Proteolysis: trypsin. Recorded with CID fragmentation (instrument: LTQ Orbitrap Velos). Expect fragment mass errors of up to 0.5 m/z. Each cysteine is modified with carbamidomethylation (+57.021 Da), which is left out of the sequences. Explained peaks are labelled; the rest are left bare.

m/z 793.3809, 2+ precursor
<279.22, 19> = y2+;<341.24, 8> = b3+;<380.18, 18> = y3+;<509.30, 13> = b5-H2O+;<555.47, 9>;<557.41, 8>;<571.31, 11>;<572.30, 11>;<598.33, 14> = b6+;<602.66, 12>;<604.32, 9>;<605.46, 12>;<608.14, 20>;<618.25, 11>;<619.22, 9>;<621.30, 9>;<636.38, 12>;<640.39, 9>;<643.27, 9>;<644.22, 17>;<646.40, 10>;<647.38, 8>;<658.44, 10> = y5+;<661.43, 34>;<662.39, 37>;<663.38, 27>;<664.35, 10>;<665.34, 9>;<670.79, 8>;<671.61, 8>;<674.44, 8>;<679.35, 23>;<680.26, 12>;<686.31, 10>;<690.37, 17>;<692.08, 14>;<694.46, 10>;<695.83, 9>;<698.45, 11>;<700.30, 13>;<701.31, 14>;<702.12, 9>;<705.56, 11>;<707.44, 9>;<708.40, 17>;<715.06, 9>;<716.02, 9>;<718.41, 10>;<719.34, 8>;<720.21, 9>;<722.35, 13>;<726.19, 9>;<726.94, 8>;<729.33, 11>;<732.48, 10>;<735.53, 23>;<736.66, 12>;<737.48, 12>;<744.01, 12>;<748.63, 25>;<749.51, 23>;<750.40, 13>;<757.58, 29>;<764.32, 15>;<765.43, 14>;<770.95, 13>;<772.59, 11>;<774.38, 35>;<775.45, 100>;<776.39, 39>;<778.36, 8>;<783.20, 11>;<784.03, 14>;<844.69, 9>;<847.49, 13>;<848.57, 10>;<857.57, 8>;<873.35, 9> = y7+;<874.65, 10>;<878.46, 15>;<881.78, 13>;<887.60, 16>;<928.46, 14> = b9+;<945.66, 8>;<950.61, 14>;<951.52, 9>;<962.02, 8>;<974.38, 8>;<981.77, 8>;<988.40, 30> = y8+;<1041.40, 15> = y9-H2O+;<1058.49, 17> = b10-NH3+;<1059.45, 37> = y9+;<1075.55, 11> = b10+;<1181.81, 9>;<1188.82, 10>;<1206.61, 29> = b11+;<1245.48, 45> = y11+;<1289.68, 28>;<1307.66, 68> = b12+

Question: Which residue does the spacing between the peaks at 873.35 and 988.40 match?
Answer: The residue mass of aspartate (D) is 115.03, which matches the gap of 115.05.

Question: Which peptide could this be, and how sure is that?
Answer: NILSVADNTFMTPY (confidence 99%)

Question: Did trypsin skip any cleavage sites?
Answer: None.